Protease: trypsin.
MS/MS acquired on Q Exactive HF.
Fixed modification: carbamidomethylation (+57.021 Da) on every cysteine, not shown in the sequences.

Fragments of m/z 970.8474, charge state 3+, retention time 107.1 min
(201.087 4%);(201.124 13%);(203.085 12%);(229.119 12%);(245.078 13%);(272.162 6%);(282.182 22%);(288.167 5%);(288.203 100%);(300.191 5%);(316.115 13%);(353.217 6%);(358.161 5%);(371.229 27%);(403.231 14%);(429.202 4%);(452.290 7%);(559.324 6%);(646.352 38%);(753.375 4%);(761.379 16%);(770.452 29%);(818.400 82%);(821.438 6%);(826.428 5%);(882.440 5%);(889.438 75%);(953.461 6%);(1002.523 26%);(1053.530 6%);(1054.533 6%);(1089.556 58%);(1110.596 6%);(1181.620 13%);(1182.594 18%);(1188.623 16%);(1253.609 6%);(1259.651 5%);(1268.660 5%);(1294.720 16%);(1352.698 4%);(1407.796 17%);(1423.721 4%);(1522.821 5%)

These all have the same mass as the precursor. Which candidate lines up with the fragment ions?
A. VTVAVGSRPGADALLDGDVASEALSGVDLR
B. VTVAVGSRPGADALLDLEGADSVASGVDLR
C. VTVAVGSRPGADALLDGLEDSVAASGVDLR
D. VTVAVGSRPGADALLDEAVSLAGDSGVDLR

Answer: D

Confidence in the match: 99%
Fragment matches: 288.203 is y2; 818.400 is y8; 889.438 is y9; 1089.556 is y11; 646.352 is y6; 770.452 is b8; 371.229 is b4; 1002.523 is y10; 282.182 is b3-H2O; 1407.796 is b15; 761.379 is y7; 1188.623 is y12; 1294.720 is b14; 403.231 is y3; 1181.620 is b13; 201.124 is b2; 316.115 is internal DEA; 245.078 is internal DE; 229.119 is internal LD; 452.290 is b5-H2O; 272.162 is internal TVA; 559.324 is y5; 1110.596 is b12; 353.217 is b4-H2O; 1522.821 is b16; 826.428 is b17++; 358.161 is internal LDE; 300.191 is b3; 1259.651 is y13; 201.087 is internal EA; 429.202 is internal LDEA